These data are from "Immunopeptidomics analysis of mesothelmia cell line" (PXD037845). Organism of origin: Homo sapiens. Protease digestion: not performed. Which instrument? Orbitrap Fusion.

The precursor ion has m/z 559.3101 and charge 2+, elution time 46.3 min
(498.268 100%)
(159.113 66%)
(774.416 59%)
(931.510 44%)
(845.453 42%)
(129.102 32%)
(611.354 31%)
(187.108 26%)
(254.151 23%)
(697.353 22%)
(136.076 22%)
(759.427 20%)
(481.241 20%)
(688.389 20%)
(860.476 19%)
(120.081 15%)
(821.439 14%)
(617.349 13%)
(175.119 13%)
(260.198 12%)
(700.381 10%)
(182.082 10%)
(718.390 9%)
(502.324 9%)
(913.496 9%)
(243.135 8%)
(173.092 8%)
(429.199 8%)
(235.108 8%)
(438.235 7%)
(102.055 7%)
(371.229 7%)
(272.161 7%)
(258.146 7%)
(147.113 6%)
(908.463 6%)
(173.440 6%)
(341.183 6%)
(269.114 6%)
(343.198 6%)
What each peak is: 147.113 = y1 | 260.198 = y2 | 502.324 = y4 | 617.349 = y5 | 688.389 = y6 | 759.427 = y7 | 860.476 = y8 | 931.510 = y9 | 187.108 = b2 | 258.146 = b3 | 129.102 = y1-H2O | 371.229 = y3-H2O | 913.496 = y9-H2O | 341.183 = b4-H2O | 159.113 = a2 | 254.151 = int. VAT-H2O | 272.161 = int. VAT | 343.198 = int. VATA | 429.199 = int. ADLE | 102.055 = Imm-E
Likeliest peptide: SVATAADLELK
Chance of being right: 0.99
Also possible: none close
Chemical formula: C48H84N12O18 | Calculated mass: 1116.6027 Da | Precursor error: +2.7 ppm | Bonds covered: 8 of 10 | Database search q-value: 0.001 | Protein match: Proteasome adapter and scaffold protein ECM29 (ECPAS, Q5VYK3) | Residues: 275-285 | Observed mass: 1116.606 Da | Order taken from the database: S1-V2, L8-E9